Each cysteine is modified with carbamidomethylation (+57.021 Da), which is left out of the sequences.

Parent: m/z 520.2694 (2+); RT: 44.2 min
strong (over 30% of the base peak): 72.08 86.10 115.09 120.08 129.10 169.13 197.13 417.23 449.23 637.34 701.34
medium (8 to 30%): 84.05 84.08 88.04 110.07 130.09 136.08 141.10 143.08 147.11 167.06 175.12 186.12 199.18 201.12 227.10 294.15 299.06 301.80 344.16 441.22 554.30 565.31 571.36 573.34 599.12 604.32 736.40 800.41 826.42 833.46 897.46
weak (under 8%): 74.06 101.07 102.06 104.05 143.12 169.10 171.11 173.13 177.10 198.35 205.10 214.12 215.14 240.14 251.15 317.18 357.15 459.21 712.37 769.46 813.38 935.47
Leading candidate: AAPVM(+15.99)LFM(+15.99)K - confident
Chemical formula: C47H78N10O12S2
Calculated monoisotopic mass: 1038.5242 Da
Intensity explained: 69%
Backbone bonds with an ion: 7 of 8
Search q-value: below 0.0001
Source protein: Thioredoxin domain-containing protein (SMACR_08463, A0A8S8ZHC2)
Position in protein: 164-172
Organism: Sordaria macrospora
Neutral mass: 1038.524 Da
Peak assignments: immonium V at 72.08, immonium K-NH3 at 84.08, immonium L/I at 86.10, immonium M at 104.05, a2 at 115.09, immonium F at 120.08, y1-H2O at 129.10, y1-NH3 at 130.09, internal AP-CO at 141.10, b2 at 143.08, y1 at 147.11, internal AP at 169.10, internal PV-CO at 169.13, internal PV at 197.13, b3 at 240.14, y2 at 294.15, internal PVM(+15.99) at 344.16, y7-CH4SO++ at 417.23, y3 at 441.22, y7++ at 449.23, y4 at 554.30, internal PVM(+15.99)LF at 604.32, y5-CH4SO at 637.34, y5 at 701.34, y6-CH4SO at 736.40, y6 at 800.41, y7-CH4SO at 833.46, y7 at 897.46

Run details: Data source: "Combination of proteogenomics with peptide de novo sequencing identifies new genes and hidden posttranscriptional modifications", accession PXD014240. This one is from Sordaria macrospora. Experimental condition: strain: R19027 (wild type); genotype: wild type; genome: PRJNA391581; material: mycelium; time: 7 days; medium: BMM liquid medium; method: trypsin digestion, pH 8. Protein cleavage by trypsin.